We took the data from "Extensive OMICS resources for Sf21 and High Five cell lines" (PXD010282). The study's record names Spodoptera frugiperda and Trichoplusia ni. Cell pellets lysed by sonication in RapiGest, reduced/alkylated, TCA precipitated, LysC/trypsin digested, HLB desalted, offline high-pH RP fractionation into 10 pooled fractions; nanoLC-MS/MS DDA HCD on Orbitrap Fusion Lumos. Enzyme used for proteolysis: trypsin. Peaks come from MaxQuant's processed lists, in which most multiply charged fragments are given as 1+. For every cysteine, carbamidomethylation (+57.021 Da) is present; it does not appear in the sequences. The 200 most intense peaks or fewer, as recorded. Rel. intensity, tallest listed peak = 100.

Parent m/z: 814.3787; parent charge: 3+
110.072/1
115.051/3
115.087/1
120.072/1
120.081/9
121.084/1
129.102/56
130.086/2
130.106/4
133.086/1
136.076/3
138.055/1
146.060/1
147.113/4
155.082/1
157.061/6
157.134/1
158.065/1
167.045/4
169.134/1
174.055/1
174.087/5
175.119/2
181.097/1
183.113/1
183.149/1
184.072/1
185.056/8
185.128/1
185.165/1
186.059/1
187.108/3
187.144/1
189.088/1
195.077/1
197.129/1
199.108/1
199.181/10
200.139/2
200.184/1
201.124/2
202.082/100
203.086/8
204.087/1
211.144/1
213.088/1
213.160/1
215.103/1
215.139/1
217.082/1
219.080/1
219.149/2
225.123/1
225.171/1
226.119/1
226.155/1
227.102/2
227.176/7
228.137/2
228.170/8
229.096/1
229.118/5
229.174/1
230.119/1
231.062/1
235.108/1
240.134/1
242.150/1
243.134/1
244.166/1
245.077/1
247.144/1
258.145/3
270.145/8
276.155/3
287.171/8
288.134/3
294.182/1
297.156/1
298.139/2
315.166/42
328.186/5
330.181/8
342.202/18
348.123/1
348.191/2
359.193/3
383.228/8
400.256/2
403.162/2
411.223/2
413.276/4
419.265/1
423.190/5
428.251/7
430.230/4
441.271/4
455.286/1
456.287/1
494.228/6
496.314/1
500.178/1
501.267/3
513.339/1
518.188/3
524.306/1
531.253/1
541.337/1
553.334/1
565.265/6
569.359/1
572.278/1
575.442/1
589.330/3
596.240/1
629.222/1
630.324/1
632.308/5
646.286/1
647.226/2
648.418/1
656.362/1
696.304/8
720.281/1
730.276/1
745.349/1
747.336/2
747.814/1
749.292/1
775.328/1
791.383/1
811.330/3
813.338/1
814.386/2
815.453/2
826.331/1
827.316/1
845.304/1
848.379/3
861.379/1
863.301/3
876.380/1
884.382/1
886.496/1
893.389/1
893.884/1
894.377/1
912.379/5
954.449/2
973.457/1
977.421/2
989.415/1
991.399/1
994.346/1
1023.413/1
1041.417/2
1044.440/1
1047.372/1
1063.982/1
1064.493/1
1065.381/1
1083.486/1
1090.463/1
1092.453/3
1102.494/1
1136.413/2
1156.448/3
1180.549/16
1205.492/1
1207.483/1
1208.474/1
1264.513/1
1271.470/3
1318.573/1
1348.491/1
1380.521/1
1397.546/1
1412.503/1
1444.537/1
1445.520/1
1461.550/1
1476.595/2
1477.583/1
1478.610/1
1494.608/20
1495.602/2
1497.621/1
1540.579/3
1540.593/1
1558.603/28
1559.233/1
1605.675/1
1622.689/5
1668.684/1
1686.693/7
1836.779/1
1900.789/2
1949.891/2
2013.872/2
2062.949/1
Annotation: 202.082 = b2, 129.102 = y1-H2O, 315.166 = b3, 1558.603 = y13, 1494.608 = y13-CH4SO, 342.202 = int(ILD), 199.181 = int(II-CO), 696.304 = y6, 228.170 = int(VK), 185.056 = b2-NH3, 287.171 = a3, 203.086 = int(MA), 227.176 = int(II), 1686.693 = y14, 428.251 = b4, 494.228 = y4, 565.265 = y5, 1622.689 = y14-CH4SO, 423.190 = y3, 632.308 = y6-CH4SO, 229.118 = int(LD), 328.186 = int(LDV), 912.379 = y8, 174.087 = a2, 147.113 = y1, 430.230 = y4-CH4SO, 441.271 = int(ILDV), 130.106 = y1-H2O isotope, 848.379 = y8-CH4SO, 1271.470 = y11, 276.155 = y2, 258.145 = y2-H2O, 501.267 = y5-CH4SO, 288.134 = int(PW[Trp->Kynurenin]), 518.188 = int(PW[Trp->Kynurenin]DD), 187.108 = int(DV-CO), 359.193 = y3-CH4SO, 1156.448 = y10, 811.330 = y7, 1092.453 = y10-CH4SO, 400.256 = a4, 2013.872 = y17, 747.336 = y7-CH4SO, 1495.602 = y13-CH4SO isotope, 647.226 = int(PW[Trp->Kynurenin]DDE), 130.086 = y1-NH3, 298.139 = b3-NH3, 403.162 = int(PW[Trp->Kynurenin]D), 411.223 = b4-NH3, 1041.417 = y9, 977.421 = y9-CH4SO, 1900.789 = y16, 201.124 = int(LD-CO), 1668.684 = y14-H2O, 184.072 = b2-H2O, 1063.982 = y18^2+, 1461.550 = y12, 1540.593 = y13-H2O, 297.156 = b3-H2O, 893.389 = y15^2+, 1207.483 = y11-CH4SO, 2062.949 = y18-CH4SO, 455.286 = int(IILD), 219.080 = int(AM[Oxidation]), 348.123 = int(TDM), 1083.486 = b19^2+, 200.184 = int(II-CO) isotope, 217.082 = int(TD), 1397.546 = y12-CH4SO, 215.103 = int(DV), 204.087 = int(MA) isotope, 893.884 = y15^2+ isotope, 541.337 = b5, 226.155 = int(KP), 229.174 = int(VK) isotope, 531.253 = int(KPW[Trp->Kynurenin]D), 1064.493 = y18^2+ isotope, 245.077 = int(DE), 656.362 = b6, 186.059 = b2-NH3 isotope, 230.119 = int(LD) isotope, 231.062 = int(DD), 884.382 = y15-H2O^2+, 513.339 = a5, 524.306 = b5-NH3, 1023.413 = y9-H2O, 189.088 = int(TD-CO)
Interpretation: SNIILDVKPW[Trp->Kynurenin]DDETDMAAM[Oxidation]EK
Reliability: fairly high
Modified residues: oxidation to kynurenine on W10 and oxidation on M19; Error: +0.2 ppm; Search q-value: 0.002; Protein match: Probable elongation factor 1-delta isoform X1 (LOC118279562, A0A2H1WYK3); Observed mass: 2440.114 Da; Stretches of unproven order: S1-N2